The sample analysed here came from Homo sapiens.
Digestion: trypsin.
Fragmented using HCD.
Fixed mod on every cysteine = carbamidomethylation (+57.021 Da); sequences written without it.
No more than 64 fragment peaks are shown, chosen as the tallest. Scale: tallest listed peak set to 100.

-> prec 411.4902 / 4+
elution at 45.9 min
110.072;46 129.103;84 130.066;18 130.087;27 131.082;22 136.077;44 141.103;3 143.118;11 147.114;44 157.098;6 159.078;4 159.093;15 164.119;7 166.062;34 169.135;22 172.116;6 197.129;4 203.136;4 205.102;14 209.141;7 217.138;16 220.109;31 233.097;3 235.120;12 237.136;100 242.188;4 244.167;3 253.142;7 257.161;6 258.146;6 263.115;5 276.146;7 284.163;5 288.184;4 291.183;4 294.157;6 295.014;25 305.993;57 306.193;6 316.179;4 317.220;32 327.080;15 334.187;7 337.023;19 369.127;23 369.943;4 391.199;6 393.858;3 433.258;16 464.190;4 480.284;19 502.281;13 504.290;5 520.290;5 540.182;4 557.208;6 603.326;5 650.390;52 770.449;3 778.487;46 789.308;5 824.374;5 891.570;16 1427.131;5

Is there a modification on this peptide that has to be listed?
No reportable modification.

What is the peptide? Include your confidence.
VHPVSTMIKGLYGIK, 99%

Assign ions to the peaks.
immonium H at 110.072, y_1-H2O at 129.103, y_1-NH3 at 130.087, immonium Y at 136.077, y_1 at 147.114, int(PV-CO) at 169.135, int(PV) at 197.129, int(TM-CO) at 205.102, a_2 at 209.141, int(TM) at 233.097, int(HP) at 235.120, b_2 at 237.136, y_2-H2O at 242.188, int(PVS) at 284.163, a_3 at 306.193, b_3-H2O at 316.179, y_3 at 317.220, b_3 at 334.187, int(GLYG) at 391.199, b_4 at 433.258, y_4 at 480.284, b_5-H2O at 502.281, b_5 at 520.290, b_6-H2O at 603.326, y_6 at 650.390, y_7 at 778.487, y_8 at 891.570

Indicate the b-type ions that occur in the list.
b2, b3, b4 and b5.

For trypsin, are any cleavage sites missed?
1, after K9.